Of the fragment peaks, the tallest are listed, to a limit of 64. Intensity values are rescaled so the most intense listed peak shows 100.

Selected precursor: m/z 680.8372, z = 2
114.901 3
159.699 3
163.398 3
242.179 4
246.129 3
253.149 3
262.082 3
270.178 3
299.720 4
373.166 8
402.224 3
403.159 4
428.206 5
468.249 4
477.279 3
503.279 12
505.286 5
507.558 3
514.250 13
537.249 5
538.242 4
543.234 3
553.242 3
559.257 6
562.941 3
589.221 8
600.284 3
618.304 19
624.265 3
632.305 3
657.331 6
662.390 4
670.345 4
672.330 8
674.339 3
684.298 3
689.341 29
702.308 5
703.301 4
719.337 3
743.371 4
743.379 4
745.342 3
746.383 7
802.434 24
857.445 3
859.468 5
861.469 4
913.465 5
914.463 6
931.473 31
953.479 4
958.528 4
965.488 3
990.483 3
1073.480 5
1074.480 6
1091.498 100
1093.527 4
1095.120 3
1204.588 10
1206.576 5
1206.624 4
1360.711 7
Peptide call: [Carbamidomethyl]-VLC[Carbamidomethyl]ELADLQDK, 80% / another sequence or form, 20%
Peak identities:
  1091.498 y9
  931.473 y8
  689.341 y6
  802.434 y7
  618.304 y5
  503.279 y4
  1204.588 y10
  373.166 y3-NH3
  672.330 b5
  1074.480 y9-NH3
  914.463 y8-NH3
  559.257 b4
  537.249 y9-H2O++
  1073.480 y9-H2O
  913.465 y8-H2O
  403.159 LC[Carbamidomethyl]E internal
  953.479 b8-H2O
  743.379 b6
  402.224 a3
  600.284 y5-H2O
  270.178 b2

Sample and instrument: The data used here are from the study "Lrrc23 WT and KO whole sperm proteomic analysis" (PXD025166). Sample: Mus musculus. Recorded for this sample: material: sperm; genotype: Lrrc23 knockout; extract: urea lysate, trypsin digest. Protein digestion was performed with trypsin. Source instrument: timsTOF Pro.